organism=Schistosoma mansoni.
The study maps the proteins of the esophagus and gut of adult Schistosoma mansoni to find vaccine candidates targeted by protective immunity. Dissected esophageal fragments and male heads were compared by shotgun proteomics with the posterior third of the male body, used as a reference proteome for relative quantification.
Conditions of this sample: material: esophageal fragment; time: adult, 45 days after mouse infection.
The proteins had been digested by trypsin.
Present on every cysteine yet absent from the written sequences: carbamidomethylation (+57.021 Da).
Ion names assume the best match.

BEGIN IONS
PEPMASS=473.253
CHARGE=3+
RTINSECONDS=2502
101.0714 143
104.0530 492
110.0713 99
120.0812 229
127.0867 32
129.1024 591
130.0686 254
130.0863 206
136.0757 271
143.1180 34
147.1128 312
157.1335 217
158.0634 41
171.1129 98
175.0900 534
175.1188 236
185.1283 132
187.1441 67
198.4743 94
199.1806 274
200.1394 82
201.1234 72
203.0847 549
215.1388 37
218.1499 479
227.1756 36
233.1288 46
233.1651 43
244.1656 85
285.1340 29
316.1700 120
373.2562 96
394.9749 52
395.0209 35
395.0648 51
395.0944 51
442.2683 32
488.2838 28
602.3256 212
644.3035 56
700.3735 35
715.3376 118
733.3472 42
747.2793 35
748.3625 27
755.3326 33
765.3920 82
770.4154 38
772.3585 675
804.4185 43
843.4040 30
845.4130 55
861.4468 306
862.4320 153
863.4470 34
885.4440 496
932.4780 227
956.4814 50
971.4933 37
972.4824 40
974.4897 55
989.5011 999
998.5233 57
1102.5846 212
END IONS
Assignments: {"y1": 147.1128, "y2": 218.1499, "y7": 804.4185, "y8": 861.4468, "y9": 932.4780, "y10": 989.5011, "y11": 1102.5846, "b2": 203.0847, "b3": 316.1700, "y1-H2O": 129.1024, "y1-NH3": 130.0863, "y2-NH3": 201.1234, "y10-H2O": 971.4933, "y10-NH3": 972.4824, "a2": 175.0900, "internal LG-CO": 143.1180, "internal AI-CO": 157.1335, "internal LG": 171.1129, "internal AI": 185.1283, "internal IL-CO": 199.1806, "internal IL": 227.1756, "imm(M)": 104.0530}
Top candidate: MAILGAGSLRDDAK 99%
Modifications: none; Molecular formula: C59H104N18O20S; Explained intensity: 58%; Neutral mass: 1416.737 Da
Probable co-eluting peptide: AKELLPYNDVVR (3+, m/z 472.93): y1 175.1188, b2 200.1394, y3 373.2562, b4 442.2683, y4 488.2838, y5 602.3256, y6 765.3920